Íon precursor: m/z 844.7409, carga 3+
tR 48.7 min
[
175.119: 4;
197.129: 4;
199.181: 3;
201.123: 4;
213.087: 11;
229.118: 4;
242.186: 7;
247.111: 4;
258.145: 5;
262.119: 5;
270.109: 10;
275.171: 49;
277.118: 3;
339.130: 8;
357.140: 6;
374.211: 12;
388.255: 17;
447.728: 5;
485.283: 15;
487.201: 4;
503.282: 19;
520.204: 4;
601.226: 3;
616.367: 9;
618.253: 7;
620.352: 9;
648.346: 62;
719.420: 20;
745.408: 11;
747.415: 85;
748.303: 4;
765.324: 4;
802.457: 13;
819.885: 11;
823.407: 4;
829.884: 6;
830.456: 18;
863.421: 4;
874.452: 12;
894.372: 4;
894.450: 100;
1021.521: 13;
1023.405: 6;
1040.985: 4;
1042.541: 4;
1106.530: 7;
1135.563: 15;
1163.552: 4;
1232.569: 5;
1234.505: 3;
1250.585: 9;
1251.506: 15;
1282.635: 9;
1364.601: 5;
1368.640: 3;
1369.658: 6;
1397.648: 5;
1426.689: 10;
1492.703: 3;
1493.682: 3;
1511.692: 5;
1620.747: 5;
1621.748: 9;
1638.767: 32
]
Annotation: 201.12 is LS internal | 213.09 is PD internal | 229.12 is ID internal | 242.19 is IK internal | 247.11 is VM(ox) internal | 258.15 is y2-NH3 | 262.12 is FN internal | 270.11 is PDG internal | 275.17 is y2 | 277.12 is FE internal | 357.14 is PDGS internal | 374.21 is b7++ | 388.26 is y3 | 447.73 is b8++ | 485.28 is b5 | 487.20 is EEID internal | 503.28 is y4 | 520.20 is NFEE internal | 616.37 is y5 | 618.25 is PDGSFN internal | 620.35 is a6 | 648.35 is b6 | 719.42 is a7 | 745.41 is y6 | 747.42 is b7 | 819.89 is y14++ | 823.41 is parent-CH4SO+++ | 829.88 is b15++ | 830.46 is b8-CH4SO | 874.45 is y7 | 894.45 is b8 | 1021.52 is y8 | 1106.53 is b10 | 1135.56 is y9 | 1163.55 is b11 | 1232.57 is b12-H2O | 1250.59 is b12 | 1282.64 is y10 | 1369.66 is y11 | 1397.65 is b13 | 1426.69 is y12 | 1493.68 is b14-H2O | 1511.69 is b14 | 1620.75 is y14-H2O | 1621.75 is y14-NH3 | 1638.77 is y14
Peptide call: RLSGAYVM(ox)PDGSFNFEEIDIKQ (99%)
PTMs: oxidation on M8 | Theoretical neutral mass: 2531.2002 Da | Precursor error: +0.2 ppm | Neutral mass: 2531.201 Da | Residues whose order the peaks leave open: R1-A5, P9-D10, K21-Q22

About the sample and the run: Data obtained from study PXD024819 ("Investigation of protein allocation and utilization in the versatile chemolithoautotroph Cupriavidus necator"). The analysed material came from Cupriavidus necator H16. Sample conditions: strain: H16 (DSM 428); genome: GCA_000009285.2; material: whole cells; setting: chemostat steady state; medium: minimal medium, ammonium limitation (fructose carbon source); dilution rate: 0.20 per hour. The digesting enzyme was trypsin. Setup: Q Exactive HF, HCD.